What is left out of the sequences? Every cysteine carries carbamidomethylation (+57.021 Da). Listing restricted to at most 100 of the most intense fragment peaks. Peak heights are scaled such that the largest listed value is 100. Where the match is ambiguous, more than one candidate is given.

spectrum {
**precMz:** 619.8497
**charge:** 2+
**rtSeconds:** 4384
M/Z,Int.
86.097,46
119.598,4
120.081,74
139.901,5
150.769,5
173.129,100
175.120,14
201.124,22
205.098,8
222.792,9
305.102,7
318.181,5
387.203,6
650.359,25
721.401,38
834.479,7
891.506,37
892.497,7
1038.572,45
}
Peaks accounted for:
imm L/I: 86.097
imm F: 120.081
a2: 173.129
y1: 175.120
b2: 201.124
int FG: 205.098
int IFG: 318.181
b4-H2O: 387.203
y5: 650.359
y6: 721.401
y7: 834.479
y8: 891.506
y9: 1038.572
Proposed sequence: SIFGLATNLFR, 99%
Modifications: none

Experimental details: Sample origin: Sordaria macrospora. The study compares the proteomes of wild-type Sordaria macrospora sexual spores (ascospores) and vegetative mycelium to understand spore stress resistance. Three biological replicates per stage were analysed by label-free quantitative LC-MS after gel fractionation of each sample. Recorded for this sample: genotype: wild type; medium: SWG medium. The protease used was trypsin. Fragmentation: HCD; instrument: Q Exactive HF.